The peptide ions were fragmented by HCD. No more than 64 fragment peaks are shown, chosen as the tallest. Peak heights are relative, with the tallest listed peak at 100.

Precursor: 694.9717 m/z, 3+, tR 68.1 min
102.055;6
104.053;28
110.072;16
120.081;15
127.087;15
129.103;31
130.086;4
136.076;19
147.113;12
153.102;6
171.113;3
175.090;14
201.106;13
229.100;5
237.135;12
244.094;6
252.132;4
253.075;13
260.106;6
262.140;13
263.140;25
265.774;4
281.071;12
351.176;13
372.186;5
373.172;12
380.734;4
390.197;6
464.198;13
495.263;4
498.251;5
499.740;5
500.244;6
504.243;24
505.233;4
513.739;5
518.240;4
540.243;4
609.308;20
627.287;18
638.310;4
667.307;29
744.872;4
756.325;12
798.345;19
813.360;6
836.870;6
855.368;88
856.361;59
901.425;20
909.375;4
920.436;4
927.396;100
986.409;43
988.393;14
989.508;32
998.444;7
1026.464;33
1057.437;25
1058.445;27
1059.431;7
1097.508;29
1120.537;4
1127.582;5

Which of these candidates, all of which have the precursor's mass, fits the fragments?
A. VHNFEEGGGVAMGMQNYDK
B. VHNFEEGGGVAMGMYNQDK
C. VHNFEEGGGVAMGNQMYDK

Chosen: B (VHNFEEGGGVAMGMYNQDK). Matching the b and y ions to the spectrum gives 18 for A, 20 for B and 17 for C.

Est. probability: 99%
Identified fragments:
| m/z | ion |
|---|---|
| 147.113 | y1 |
| 262.140 | y2 |
| 390.197 | y3 |
| 504.243 | y4 |
| 667.307 | y5 |
| 798.345 | y6 |
| 855.368 | y7 |
| 986.409 | y8 |
| 1057.437 | y9 |
| 237.135 | b2 |
| 351.176 | b3 |
| 498.251 | b4 |
| 627.287 | b5 |
| 756.325 | b6 |
| 813.360 | b7 |
| 927.396 | b9 |
| 464.198 | b9^2 |
| 1026.464 | b10 |
| 513.739 | b10^2 |
| 1097.508 | b11 |
| 129.103 | y1-H2O |
| 130.086 | y1-NH3 |
| 372.186 | y3-H2O |
| 373.172 | y3-NH3 |
| 909.375 | b9-H2O |
| 540.243 | b11-H2O^2 |
| 171.113 | VA internal |
| 244.094 | QD internal |
| 260.106 | AMG internal |
| 102.055 | immonium E |
| 104.053 | immonium M |
| 110.072 | immonium H |
| 120.081 | immonium F |
| 136.076 | immonium Y |
| 1058.445 | y9+i |